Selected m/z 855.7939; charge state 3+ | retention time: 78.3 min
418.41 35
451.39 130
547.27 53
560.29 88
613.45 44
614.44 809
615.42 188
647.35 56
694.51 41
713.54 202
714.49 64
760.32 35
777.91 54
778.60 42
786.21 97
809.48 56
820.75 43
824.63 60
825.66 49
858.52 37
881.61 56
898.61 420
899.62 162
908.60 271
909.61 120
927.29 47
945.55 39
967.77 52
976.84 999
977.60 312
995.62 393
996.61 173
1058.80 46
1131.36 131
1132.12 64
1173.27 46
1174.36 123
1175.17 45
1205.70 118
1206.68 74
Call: [+304.2054]-LEFDVSPLSM[+15.9949]DIGQVYK[+304.2054]
Confidence: 0.99
Formula: C102[13C]14H185N25[15N]2O35S
Calculated mass: 2564.3658 Da
Bonds covered: 11 of 16
Measured neutral mass: 2564.360 Da
Fragment assignments:
418.41 35 b1
451.39 130 y1
547.27 53 none
560.29 88 none
613.45 44 none
614.44 809 y2
615.42 188 y2 13C
647.35 56 none
694.51 41 b3
713.54 202 y3
714.49 64 y3 13C
760.32 35 none
777.91 54 b11++
778.60 42 none
786.21 97 y11++
809.48 56 b4
820.75 43 none
824.63 60 y4-NH3
825.66 49 none
858.52 37 none
881.61 56 y5-NH3
898.61 420 y5
899.62 162 y5 13C
908.60 271 b5
909.61 120 b5 13C
927.29 47 none
945.55 39 none
967.77 52 none
976.84 999 b15++
977.60 312 none
995.62 393 b6
996.61 173 b6 13C
1058.80 46 none
1131.36 131 none
1132.12 64 none
1173.27 46 none
1174.36 123 none
1175.17 45 none
1205.70 118 b8
1206.68 74 b8 13C

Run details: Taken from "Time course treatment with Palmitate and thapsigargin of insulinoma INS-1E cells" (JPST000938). Organism(s): Rattus rattus. Recorded for this sample: material: INS-1E insulinoma cells; strain: INS-1E. The proteins were cleaved with trypsin. Run on LTQ Orbitrap Velos, fragmented with CID. Fragment masses are of low resolution, good to about 0.5 m/z.